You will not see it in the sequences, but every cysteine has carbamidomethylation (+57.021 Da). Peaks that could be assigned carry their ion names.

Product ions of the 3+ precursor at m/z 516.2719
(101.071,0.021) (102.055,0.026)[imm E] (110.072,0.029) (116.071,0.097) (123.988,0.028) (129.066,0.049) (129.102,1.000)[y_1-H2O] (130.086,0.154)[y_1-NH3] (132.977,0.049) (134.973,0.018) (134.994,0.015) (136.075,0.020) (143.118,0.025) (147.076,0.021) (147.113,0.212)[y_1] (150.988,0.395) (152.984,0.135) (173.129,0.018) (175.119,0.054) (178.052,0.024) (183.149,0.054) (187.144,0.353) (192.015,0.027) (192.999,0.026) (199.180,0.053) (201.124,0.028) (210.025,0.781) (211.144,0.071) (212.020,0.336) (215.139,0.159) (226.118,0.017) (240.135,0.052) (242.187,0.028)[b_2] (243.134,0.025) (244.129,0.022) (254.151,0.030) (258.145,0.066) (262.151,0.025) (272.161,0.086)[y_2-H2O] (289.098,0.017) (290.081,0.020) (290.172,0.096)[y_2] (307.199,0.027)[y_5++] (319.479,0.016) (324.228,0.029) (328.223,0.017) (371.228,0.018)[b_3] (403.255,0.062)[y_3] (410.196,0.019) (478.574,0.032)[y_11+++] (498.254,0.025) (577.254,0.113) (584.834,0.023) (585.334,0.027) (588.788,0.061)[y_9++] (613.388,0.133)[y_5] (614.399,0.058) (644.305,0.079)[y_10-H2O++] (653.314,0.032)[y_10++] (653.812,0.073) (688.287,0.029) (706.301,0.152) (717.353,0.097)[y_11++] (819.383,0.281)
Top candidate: LKECCDKPLLE(me)K
Confidence: strong
Modified residues: methylation on E11 | Precursor error: +2.8 ppm | Explained intensity: 35% | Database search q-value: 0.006 | Source protein: Albumin (ALB, P02769) | Position in protein: 298-309 | Neutral mass: 1545.794 Da

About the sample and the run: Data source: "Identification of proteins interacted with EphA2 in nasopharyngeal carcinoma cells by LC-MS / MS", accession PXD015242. Species of origin: Homo sapiens. Conditions of this sample: strain: 5-8F nasopharyngeal carcinoma cell line; material: cell lysate; health: nasopharyngeal carcinoma; extract: anti-EphA2 co-immunoprecipitate, SDS-PAGE in-gel tryptic digest. Proteolysis was carried out with trypsin. Instrument used: Q Exactive. Fragmentation used: HCD.